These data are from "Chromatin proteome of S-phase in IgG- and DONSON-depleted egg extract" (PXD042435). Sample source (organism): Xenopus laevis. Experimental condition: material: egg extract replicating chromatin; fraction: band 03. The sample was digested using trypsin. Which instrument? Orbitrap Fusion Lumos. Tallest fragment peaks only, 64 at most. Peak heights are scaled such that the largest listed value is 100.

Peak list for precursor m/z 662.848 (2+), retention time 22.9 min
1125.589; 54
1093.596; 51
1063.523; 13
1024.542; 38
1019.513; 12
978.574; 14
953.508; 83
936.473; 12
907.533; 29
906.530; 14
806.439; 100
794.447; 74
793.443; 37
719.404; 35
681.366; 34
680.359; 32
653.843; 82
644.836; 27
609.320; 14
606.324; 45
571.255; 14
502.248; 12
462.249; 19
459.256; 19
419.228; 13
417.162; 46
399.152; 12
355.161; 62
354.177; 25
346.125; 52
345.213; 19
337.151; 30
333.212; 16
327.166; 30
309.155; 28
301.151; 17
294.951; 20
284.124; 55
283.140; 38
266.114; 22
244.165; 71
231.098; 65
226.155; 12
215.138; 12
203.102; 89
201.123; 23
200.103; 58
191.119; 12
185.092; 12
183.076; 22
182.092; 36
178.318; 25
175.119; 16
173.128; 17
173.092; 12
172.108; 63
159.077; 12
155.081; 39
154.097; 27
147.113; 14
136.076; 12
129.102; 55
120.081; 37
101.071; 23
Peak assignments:
147.11 y1
244.17 y2
345.21 y3
459.26 y4
606.32 y5
719.40 y6
806.44 y7
953.51 y8
1024.54 y9
1125.59 y10
200.10 b2
301.15 b3
129.10 y1-H2O
226.16 y2-H2O
936.47 y8-NH3
182.09 b2-H2O
183.08 b2-NH3
283.14 b3-H2O
284.12 b3-NH3
354.18 b4-H2O
355.16 b4-NH3
1063.52 b10-H2O
101.07 a1
172.11 a2
653.84 precursor-H2O 2+
155.08 internal AT-H2O
173.09 internal AT
173.13 internal SI-CO
201.12 internal SI
419.23 internal AFSI
120.08 imm F
ID: QATAFSIFNTPK (99%)
Modified residues: none
Molecular formula: C61H93N15O18
Theoretical neutral mass: 1323.6823 Da
Intensity explained: 56%
Protein's organism: Xenopus laevis
Precursor neutral mass: 1323.681 Da